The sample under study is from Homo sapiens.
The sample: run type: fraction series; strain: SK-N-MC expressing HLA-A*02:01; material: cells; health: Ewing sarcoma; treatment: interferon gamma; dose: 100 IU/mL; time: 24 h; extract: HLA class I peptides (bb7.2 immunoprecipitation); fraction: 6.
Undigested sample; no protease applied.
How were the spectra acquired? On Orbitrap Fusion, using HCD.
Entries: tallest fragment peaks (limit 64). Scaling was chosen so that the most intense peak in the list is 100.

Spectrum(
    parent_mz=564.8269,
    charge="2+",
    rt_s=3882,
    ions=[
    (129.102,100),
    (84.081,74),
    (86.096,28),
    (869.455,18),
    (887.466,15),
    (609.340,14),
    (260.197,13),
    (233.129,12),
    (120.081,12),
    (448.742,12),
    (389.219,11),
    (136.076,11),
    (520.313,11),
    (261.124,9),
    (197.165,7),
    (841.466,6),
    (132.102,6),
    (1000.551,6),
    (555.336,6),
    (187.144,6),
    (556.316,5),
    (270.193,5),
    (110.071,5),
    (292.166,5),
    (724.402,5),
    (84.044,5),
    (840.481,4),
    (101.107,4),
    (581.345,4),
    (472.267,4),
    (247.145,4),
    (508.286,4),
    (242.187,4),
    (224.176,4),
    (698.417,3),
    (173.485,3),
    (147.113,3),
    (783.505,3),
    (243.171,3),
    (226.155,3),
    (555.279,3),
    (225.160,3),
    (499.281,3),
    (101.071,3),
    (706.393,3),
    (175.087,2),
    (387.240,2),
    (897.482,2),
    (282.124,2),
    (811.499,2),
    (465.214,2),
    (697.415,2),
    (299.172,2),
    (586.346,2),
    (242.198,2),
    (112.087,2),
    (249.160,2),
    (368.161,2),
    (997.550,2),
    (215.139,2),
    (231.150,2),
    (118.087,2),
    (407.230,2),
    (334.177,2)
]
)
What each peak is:
84.081 → K-NH3 immonium
86.096 → L/I immonium
101.107 → a1
120.081 → F immonium
132.102 → y1
136.076 → Y immonium
224.176 → b2-H2O
225.160 → b2-NH3
242.187 → b2
243.171 → y2-NH3
260.197 → y2
334.177 → internal LYG
368.161 → internal YGF
387.240 → b3-H2O
389.219 → internal PYK
465.214 → internal YGFP
499.281 → b8++
520.313 → y4
556.316 → prec-NH3++
581.345 → a5
609.340 → b5
706.393 → b6
724.402 → y6
841.466 → a7
869.455 → b7
887.466 → y7
997.550 → b8
1000.551 → y8
Candidate: KLYGFPYKI - near certain
Mods: none
Precursor error: +1.2 ppm
Matched intensity: 53%
Protein's organism: Homo sapiens
Order taken from the database: G4-F5